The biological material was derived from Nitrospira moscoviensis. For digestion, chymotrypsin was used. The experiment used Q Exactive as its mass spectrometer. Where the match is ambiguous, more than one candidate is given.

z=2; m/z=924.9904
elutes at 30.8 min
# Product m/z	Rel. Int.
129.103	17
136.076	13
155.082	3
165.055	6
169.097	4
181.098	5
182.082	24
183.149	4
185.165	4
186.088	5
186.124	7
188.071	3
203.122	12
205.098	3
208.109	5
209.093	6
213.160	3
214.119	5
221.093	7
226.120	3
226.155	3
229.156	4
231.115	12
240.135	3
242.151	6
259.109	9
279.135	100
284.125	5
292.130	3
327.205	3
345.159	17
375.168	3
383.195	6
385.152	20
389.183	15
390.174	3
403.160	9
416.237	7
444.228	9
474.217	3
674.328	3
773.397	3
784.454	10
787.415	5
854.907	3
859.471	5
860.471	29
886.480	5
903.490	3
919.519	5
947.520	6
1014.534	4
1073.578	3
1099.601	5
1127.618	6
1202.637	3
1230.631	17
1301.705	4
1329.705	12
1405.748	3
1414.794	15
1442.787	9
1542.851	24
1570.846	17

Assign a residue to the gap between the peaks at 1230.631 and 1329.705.
Subtraction gives 99.074, which matches the residue mass of valine (V) (99.068).

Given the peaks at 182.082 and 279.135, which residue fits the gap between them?
gap=97.053; residue=proline (P); residue mass=97.053

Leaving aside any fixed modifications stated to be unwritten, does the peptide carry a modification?
Modifications to report: none.

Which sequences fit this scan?
  MVNVIARYPGEVIQPY (prob. 99%)

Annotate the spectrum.
182.082 y1, 279.135 y2, 1405.748 y12, 859.471 y15++, 231.115 b2, 345.159 b3, 444.228 b4, 784.454 b7, 947.520 b8, 1230.631 b11, 1329.705 b12, 1442.787 b13, 1570.846 b14, 389.183 y3-H2O, 203.122 a2, 919.519 a8, 1202.637 a11, 1301.705 a12, 1414.794 a13, 1542.851 a14, 155.082 internal PG, 185.165 internal VI-CO, 186.124 internal VN-CO, 213.160 internal VI, 214.119 internal VN, 226.120 internal QP, 242.151 internal IQ, 284.125 internal PGE, 327.205 internal NVI, 383.195 internal PGEV, 136.076 imm Y

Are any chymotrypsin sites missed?
None.

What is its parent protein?
Outer membrane protein beta-barrel domain-containing protein (NITMOv2_4554, A0A0K2GJ06), residues 125 to 140.

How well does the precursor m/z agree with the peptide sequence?
The calculated m/z comes out at 924.9875, for an error of +3.2 ppm.